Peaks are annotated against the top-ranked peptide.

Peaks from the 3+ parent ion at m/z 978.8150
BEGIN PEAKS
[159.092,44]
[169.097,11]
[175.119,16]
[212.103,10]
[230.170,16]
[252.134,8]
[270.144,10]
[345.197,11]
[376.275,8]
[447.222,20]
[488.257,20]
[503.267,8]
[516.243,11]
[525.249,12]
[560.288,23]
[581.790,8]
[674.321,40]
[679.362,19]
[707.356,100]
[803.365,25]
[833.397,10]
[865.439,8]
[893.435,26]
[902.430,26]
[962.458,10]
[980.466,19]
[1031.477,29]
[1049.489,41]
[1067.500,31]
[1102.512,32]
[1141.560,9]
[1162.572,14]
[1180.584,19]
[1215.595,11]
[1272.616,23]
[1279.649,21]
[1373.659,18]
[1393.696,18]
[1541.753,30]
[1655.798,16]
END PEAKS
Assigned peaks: 707.356 b(5); 159.092 imm(W); 1049.489 b(8)-H2O; 674.321 y(6); 1102.512 y(10); 1067.500 b(8); 1541.753 y(15); 1031.477 y(9); 893.435 b(6); 902.430 y(8); 803.365 y(7); 1272.616 y(12); 560.288 b(4); 1279.649 b(10); 488.257 y(4); 679.362 a(5); 980.466 b(7); 1180.584 b(9); 1393.696 b(11); 1373.659 y(13); 230.170 tag ion; 175.119 y(1); 1655.798 y(16); 1162.572 b(9)-H2O; 516.243 y(9)(2+); 1215.595 y(11); 345.197 b(1); 169.097 internal-PA; 212.103 internal-NP; 270.144 internal-PAT; 962.458 b(7)-H2O; 252.134 internal-PAT-H2O; 503.267 b(3); 865.439 a(6)
Possible identities:
#1 (tmt)-DASGFWSSLVNPATGLAEVEGENAQR	0.99
PTMs: a TMT 6/10/11-plex tag on the N-terminus
Formula: C124[13C]4H197N34[15N]O44
Error: -4.3 ppm
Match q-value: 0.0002
Protein: Ras GTPase-activating-like protein IQGAP3 (IQGAP3, Q86VI3)
Location: 458-483

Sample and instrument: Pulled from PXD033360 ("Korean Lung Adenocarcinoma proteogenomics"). The material is from Homo sapiens. Recorded for this sample: material: lung tissue; clinical group: never-smoker lung adenocarcinoma without EGFR or ALK alteration; extract: tryptic peptides, high-pH reversed-phase fraction, global proteome; fraction: 24. Digestion was done with trypsin. Instrument = Q Exactive; fragmentation = HCD.